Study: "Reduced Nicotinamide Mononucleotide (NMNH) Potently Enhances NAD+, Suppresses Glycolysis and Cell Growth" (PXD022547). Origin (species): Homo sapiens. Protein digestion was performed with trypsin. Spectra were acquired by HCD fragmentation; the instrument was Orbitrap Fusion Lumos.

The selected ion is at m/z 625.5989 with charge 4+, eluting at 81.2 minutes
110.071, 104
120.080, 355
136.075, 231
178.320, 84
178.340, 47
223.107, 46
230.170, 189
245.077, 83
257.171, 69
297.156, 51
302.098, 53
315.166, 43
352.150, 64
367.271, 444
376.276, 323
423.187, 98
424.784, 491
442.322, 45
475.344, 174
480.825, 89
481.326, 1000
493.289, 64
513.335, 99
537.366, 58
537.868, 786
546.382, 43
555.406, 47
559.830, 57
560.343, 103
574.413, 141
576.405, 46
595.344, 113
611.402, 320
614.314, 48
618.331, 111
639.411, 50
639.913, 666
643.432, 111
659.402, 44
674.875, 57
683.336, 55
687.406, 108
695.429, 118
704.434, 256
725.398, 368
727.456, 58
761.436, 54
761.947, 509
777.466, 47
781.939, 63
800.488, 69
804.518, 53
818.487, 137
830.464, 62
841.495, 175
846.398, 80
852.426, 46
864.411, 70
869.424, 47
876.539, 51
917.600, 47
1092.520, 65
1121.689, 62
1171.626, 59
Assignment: LGGSLADSYLDEGFLLDK(tmt)K(tmt) - firm, 99%
Backbone bonds with an ion: 12 of 18
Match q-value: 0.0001
Protein: T-complex protein 1 subunit beta (CCT2, P78371)
Location: 205-223
Taxon: Homo sapiens
Observed mass: 2498.366 Da
Explained peaks:
110.071, 104 "?"
120.080, 355 "immonium F"
136.075, 231 "immonium Y"
178.320, 84 "?"
178.340, 47 "?"
223.107, 46 "?"
230.170, 189 "cleaved tag"
245.077, 83 "int. DE"
257.171, 69 "?"
297.156, 51 "b4-H2O"
302.098, 53 "int. DEG"
315.166, 43 "b4"
352.150, 64 "?"
367.271, 444 "y2^2+"
376.276, 323 "y1"
423.187, 98 "?"
424.784, 491 "y3^2+"
442.322, 45 "?"
475.344, 174 "?"
480.825, 89 "?"
481.326, 1000 "y4^2+"
493.289, 64 "?"
513.335, 99 "?"
537.366, 58 "?"
537.868, 786 "y5^2+"
546.382, 43 "?"
555.406, 47 "?"
559.830, 57 "?"
560.343, 103 "?"
574.413, 141 "?"
576.405, 46 "?"
595.344, 113 "?"
611.402, 320 "y6^2+"
614.314, 48 "b7"
618.331, 111 "?"
639.411, 50 "?"
639.913, 666 "y7^2+"
643.432, 111 "?"
659.402, 44 "?"
674.875, 57 "?"
683.336, 55 "b8-H2O"
687.406, 108 "?"
695.429, 118 "y8-H2O^2+"
704.434, 256 "y8^2+"
725.398, 368 "?"
727.456, 58 "?"
761.436, 54 "?"
761.947, 509 "y9^2+"
777.466, 47 "?"
781.939, 63 "?"
800.488, 69 "?"
804.518, 53 "?"
818.487, 137 "y10^2+"
830.464, 62 "?"
841.495, 175 "?"
846.398, 80 "b9-H2O"
852.426, 46 "?"
864.411, 70 "b9"
869.424, 47 "?"
876.539, 51 "?"
917.600, 47 "?"
1092.520, 65 "b11"
1121.689, 62 "?"
1171.626, 59 "?"